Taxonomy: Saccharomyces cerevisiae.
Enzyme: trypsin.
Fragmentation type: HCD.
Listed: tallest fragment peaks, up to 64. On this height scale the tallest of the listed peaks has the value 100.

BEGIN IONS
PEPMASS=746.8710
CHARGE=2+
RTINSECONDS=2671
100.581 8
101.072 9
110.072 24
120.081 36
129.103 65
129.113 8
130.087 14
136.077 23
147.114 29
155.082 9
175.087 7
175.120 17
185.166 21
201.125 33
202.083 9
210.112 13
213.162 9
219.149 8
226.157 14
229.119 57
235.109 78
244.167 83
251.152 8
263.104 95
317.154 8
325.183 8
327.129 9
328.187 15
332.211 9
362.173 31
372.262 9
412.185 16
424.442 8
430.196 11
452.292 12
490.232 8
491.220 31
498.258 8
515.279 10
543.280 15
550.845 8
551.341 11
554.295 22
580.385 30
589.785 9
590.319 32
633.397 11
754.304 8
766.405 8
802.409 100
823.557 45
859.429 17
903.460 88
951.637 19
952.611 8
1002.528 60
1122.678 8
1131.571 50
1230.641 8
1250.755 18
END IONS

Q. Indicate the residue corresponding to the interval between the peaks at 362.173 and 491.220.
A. Gap 129.047: glutamate (E), residue mass 129.043.

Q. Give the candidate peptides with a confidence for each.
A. {"DFVEVTPDNISTR": 0.99}

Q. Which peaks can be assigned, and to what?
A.
imm F	120.08
imm R	129.11
y(1)	175.12
internal VT	201.13
internal VE	229.12
a(2)	235.11
b(2)	263.10
internal VEV	328.19
b(3)	362.17
internal DNIS	430.20
b(4)	491.22
y(7)	802.41
y(8)	903.46
y(9)	1002.53
y(10)	1131.57
y(11)	1230.64

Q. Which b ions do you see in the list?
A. b2, b3 and b4.

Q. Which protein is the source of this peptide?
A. Small ribosomal subunit protein uS8m (MRPS8, Q03799), residues 59 to 71.